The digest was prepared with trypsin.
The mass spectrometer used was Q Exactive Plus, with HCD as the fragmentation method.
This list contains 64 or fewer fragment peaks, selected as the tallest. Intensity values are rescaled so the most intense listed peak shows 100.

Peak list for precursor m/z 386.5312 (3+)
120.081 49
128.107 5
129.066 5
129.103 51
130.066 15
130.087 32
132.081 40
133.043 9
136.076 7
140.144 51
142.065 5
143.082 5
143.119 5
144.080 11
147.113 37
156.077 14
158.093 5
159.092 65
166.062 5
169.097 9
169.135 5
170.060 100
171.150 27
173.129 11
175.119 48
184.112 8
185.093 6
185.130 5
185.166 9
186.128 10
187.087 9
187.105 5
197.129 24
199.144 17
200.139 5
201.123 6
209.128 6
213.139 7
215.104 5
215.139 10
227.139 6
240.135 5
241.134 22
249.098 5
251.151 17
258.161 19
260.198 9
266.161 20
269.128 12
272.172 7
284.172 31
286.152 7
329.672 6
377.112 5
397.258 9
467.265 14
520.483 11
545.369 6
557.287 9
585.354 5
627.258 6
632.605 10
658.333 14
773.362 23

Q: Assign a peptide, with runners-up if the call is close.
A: {"WVVDTC[Carbamidomethyl]LHK": "confident, 99%"}

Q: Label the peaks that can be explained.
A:
129.10: y1-H2O
130.09: y1-NH3
133.04: Imm-C(cam)
147.11: y1
159.09: Imm-W
258.16: a2
266.16: y2-H2O
284.17: y2
286.15: b2
329.67: y5(2+)
377.11: int DTC[Carbamidomethyl]
397.26: y3
557.29: y4
658.33: y5
773.36: y6

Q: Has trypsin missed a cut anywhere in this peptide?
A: None present.

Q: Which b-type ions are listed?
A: b2.

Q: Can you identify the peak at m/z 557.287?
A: m/z 557.287 represents y4, namely the last 4 residues (CLHK), charge 1+.

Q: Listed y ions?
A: y1, y2, y3, y4, y5 and y6.